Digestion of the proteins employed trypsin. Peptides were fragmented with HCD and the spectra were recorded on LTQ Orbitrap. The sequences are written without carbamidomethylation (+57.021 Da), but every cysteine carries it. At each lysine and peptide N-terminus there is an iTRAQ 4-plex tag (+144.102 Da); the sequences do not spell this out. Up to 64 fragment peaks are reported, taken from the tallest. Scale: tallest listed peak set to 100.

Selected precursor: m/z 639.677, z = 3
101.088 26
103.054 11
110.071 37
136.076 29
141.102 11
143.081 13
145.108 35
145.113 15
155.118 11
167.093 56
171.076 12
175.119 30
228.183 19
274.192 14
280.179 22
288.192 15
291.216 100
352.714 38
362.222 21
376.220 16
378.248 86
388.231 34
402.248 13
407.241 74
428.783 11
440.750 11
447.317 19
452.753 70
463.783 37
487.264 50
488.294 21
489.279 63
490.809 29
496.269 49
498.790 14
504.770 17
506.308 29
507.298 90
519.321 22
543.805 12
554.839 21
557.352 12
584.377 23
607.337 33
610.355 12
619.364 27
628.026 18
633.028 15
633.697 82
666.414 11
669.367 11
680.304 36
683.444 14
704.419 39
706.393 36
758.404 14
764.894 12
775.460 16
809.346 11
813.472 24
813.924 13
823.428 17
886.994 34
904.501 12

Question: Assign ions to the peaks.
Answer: 291.216 (y1), 447.317 (y2), 584.377 (y3), 683.444 (y4), 490.809 (y7++), 519.321 (y8++), 554.839 (y9++), 619.364 (y10++), 758.404 (y12++), 680.304 (b4), 809.346 (b5), 274.192 (y1-NH3), 666.414 (y4-NH3), 610.355 (y10-H2O++), 813.924 (y13-H2O++), 110.071 (imm H), 136.076 (imm Y), 145.108 (tag ion)

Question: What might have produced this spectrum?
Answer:
1. QEYDEAGPSIVHRK [near certain, 99%]

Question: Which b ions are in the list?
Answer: b4 and b5.